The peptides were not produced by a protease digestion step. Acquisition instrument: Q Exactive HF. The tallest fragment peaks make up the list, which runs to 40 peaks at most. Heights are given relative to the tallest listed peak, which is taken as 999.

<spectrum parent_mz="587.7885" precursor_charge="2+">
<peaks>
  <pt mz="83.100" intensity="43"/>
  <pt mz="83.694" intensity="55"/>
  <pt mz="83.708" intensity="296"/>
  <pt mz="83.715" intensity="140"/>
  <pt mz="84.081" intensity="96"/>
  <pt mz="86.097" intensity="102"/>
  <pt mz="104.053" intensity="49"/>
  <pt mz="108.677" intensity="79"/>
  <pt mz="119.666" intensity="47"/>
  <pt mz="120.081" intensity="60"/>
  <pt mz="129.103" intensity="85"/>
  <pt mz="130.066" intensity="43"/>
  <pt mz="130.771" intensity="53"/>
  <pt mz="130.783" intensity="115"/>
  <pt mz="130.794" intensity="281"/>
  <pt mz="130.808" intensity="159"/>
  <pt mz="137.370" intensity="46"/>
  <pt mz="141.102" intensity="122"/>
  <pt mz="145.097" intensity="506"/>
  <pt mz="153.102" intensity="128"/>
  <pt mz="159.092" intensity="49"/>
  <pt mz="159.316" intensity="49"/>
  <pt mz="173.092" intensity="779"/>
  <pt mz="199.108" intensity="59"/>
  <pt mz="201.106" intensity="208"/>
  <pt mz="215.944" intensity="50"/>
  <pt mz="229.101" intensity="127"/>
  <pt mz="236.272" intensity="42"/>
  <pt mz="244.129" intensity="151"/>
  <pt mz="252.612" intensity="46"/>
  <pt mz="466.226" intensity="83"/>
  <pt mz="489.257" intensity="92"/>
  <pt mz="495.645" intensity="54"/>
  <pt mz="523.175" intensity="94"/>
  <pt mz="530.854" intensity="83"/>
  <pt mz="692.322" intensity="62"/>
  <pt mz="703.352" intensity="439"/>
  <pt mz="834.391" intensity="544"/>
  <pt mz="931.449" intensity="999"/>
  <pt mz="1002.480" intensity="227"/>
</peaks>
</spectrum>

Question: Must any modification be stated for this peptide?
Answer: Nope.

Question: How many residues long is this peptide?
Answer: The peptide is 10 residues long.

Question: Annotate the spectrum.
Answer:
m/z 104.053: imm M
m/z 145.097: a2
m/z 159.092: imm W
m/z 173.092: b2
m/z 201.106: int(PM-CO)
m/z 229.101: int(PM)
m/z 244.129: b3
m/z 466.226: y7++
m/z 489.257: y3
m/z 703.352: y5
m/z 834.391: y6
m/z 931.449: y7
m/z 1002.480: y8

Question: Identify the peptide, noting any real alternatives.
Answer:
* TAAPMDVRQW | 99%

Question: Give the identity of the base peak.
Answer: That peak, m/z 931.449, is y7: the last 7 residues (PMDVRQW), charge 1+.

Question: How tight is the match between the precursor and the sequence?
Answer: +2.0 ppm, based on a calculated m/z of 587.7873.

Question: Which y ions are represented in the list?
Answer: y3, y5, y6, y7 and y8.

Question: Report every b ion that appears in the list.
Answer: b2 and b3.